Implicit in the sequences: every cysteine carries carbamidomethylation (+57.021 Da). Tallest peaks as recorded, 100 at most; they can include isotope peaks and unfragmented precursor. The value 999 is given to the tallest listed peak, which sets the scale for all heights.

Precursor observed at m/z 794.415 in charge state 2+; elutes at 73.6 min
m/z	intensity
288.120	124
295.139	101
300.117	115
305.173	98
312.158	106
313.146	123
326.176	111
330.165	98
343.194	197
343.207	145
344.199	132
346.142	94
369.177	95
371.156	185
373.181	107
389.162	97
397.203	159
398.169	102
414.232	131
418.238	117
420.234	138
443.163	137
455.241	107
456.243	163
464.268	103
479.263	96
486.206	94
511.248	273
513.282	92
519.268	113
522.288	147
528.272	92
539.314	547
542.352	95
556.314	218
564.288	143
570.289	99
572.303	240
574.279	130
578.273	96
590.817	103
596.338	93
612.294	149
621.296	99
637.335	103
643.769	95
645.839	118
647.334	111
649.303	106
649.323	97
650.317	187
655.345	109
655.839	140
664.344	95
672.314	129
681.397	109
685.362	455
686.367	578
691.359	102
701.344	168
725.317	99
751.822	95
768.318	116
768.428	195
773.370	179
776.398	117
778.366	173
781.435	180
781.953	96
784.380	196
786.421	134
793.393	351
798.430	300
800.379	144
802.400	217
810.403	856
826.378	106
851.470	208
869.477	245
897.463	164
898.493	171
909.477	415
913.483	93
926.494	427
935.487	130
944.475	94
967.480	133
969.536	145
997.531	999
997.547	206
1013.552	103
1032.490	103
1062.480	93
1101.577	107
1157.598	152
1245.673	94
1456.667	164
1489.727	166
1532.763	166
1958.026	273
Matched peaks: 343.194 b(3) | 539.314 b(5) | 596.338 b(6) | 798.430 b(8) | 869.477 b(9) | 926.494 b(10) | 997.531 b(11) | 701.344 y(8)-H2O | 326.176 b(3)-NH3 | 522.288 b(5)-NH3 | 851.470 b(9)-H2O | 909.477 b(10)-NH3 | 898.493 a(10) | 969.536 a(11) | 288.120 internal ESA | 330.165 internal IES | 389.162 internal ESAT | 456.243 internal PVGTT
Possible peptides:
* QLTPVGTTAGAIESATA (confidence 90%)
Modifications: none
Molecular formula: C67H114N18O26
Matched intensity: 27%
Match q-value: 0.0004
From protein: Iron sulfur cluster assembly protein 1, mitochondrial (isu1, Q9UTC6)

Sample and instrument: This one is from Schizosaccharomyces pombe 927. Sample conditions: material: mitochondria; extract: anti-cMyc immunoprecipitate. Digestion was done with trypsin. The instrument used was timsTOF Pro.